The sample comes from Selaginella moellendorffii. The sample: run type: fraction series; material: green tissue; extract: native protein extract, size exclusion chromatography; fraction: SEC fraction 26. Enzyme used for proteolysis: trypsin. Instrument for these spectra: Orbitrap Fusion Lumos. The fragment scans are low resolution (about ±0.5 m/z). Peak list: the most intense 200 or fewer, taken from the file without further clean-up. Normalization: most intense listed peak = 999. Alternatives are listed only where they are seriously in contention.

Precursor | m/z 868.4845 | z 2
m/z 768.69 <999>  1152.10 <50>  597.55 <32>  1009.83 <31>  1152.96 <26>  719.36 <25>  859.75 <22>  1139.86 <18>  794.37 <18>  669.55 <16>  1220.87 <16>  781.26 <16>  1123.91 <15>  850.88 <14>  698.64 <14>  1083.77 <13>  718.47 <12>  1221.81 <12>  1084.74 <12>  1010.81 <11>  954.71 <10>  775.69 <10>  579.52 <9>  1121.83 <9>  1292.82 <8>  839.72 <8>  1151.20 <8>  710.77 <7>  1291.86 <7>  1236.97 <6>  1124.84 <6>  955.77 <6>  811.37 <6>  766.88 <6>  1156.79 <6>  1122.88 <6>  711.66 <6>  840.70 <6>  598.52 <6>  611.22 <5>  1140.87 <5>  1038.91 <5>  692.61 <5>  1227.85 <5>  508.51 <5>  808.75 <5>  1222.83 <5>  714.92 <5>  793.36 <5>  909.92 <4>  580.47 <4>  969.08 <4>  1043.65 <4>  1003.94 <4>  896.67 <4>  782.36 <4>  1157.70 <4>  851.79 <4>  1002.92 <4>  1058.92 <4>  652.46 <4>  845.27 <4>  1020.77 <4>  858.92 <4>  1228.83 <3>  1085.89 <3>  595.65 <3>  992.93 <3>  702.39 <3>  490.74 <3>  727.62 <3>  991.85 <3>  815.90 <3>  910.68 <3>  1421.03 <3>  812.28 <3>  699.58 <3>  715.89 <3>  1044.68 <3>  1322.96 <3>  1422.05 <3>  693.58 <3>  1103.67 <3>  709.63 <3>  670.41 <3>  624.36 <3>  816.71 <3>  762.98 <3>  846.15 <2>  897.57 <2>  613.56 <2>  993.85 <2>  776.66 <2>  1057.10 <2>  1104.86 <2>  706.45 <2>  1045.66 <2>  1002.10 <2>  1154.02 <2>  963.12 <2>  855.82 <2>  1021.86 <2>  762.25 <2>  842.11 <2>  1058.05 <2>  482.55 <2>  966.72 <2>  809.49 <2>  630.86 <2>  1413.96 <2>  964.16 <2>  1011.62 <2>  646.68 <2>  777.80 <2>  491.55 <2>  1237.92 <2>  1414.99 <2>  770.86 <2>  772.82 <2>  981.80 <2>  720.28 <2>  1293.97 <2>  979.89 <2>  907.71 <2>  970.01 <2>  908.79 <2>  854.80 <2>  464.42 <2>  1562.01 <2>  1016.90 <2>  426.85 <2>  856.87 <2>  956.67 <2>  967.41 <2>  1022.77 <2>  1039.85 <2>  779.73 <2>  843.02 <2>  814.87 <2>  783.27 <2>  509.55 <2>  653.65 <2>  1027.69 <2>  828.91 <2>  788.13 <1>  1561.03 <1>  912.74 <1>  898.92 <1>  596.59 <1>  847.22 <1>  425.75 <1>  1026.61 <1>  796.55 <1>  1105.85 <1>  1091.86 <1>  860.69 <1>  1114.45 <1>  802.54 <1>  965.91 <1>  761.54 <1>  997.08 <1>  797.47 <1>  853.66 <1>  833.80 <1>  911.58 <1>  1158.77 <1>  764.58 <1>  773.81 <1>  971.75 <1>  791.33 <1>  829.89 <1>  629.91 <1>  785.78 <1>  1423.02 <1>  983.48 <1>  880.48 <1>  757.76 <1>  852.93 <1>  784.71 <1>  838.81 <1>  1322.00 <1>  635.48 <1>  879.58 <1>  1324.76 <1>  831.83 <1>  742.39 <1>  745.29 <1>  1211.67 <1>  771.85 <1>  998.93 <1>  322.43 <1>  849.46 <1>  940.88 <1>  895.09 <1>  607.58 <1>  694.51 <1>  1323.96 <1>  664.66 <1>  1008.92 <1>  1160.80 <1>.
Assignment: ELGSLLNPTLTPPEVR [90%]
PTMs: none
Theoretical neutral mass: 1734.9516 Da
Error: +1.6 ppm
Intensity explained: 7%
Bond coverage: 3 of 15
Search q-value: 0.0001
Order not shown by the fragments: E1-G3, S4-N7, P8-T11, P12-R16
Identified fragments:
597.55	y5
1009.83	y9
719.36	y13(2+)
859.75	p-18(2+)
1010.81	y9 13C
598.52	y5 13C